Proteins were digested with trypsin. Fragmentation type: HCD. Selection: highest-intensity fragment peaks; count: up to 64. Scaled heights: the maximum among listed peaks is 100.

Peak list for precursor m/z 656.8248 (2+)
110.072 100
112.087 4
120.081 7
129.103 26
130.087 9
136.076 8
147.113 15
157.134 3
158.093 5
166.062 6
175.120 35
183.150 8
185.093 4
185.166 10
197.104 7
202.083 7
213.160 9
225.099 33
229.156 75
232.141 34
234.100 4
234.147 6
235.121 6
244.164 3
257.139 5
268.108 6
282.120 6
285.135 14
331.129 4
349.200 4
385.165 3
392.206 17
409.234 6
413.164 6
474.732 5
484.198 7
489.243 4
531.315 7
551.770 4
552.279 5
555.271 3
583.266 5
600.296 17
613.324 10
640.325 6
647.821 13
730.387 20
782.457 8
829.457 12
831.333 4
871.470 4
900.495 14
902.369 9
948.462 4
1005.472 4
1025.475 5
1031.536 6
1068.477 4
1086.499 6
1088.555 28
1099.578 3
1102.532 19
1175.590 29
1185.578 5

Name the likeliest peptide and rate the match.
{"HSGMAVAGLAADGR": "99%"}

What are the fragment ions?
| m/z | ion |
|---|---|
| 110.07 | imm H |
| 112.09 | imm R-17 |
| 158.09 | y1-17 |
| 175.12 | y1 |
| 197.10 | a2 |
| 225.10 | b2 |
| 232.14 | y2 |
| 282.12 | b3 |
| 385.17 | a4 |
| 413.16 | b4 |
| 484.20 | b5 |
| 489.24 | y5 |
| 555.27 | a6 |
| 583.27 | b6 |
| 647.82 | prec-18^2 |
| 730.39 | y8 |
| 829.46 | y9 |
| 900.50 | y10 |
| 1031.54 | y11 |
| 1088.56 | y12 |
| 1175.59 | y13 |

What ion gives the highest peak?
The peak at m/z 110.072 belongs to imm H, i.e. the immonium ion of histidine.

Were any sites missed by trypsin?
Missed sites: 0.